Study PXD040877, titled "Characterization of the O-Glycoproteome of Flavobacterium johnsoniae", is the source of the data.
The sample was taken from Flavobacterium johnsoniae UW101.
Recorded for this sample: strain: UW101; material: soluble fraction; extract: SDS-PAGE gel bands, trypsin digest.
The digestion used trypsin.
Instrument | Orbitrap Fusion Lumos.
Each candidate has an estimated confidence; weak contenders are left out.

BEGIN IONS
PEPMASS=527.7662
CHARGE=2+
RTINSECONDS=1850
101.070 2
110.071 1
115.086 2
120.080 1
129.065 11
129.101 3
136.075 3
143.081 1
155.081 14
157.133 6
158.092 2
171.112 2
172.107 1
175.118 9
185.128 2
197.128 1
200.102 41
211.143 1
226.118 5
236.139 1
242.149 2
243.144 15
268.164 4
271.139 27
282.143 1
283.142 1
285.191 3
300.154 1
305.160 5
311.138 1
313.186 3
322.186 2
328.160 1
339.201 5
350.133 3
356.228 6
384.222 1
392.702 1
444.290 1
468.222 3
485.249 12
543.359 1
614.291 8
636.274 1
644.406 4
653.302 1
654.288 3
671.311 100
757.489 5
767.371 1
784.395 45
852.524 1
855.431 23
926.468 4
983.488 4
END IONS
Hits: {"AGAAIGEYFR": 0.99}
Modifications: none | Mass error: -6.2 ppm | Bond coverage: 9 of 9 | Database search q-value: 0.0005 | Protein match: ATP synthase subunit alpha (atpA, A5FL34) | Location: 248-257 | Peptide ends: one end was not made by the enzyme
Peak annotations: 671.311 (y5), 784.395 (y6), 200.102 (b3), 271.139 (b4), 855.431 (y7), 243.144 (a4), 485.249 (y3), 129.065 (b2), 175.118 (y1), 614.291 (y4), 356.228 (a5), 157.133 (internal AI-CO), 305.160 (y2-NH3), 926.468 (y8), 983.488 (y9), 350.133 (internal GEY), 468.222 (y3-NH3), 136.075 (Imm-Y), 654.288 (y5-NH3), 313.186 (internal GAAI), 171.112 (internal IG), 185.128 (internal AI), 158.092 (y1-NH3), 101.070 (a2), 115.086 (internal AA-CO), 322.186 (y2), 242.149 (internal AIG), 653.302 (y5-H2O), 282.143 (internal IGE-H2O), 120.080 (Imm-F), 384.222 (b5), 300.154 (internal IGE), 767.371 (y6-NH3), 392.702 (y6(2+)), 311.138 (internal YF), 172.107 (a3), 283.142 (internal YF-CO), 143.081 (internal AA)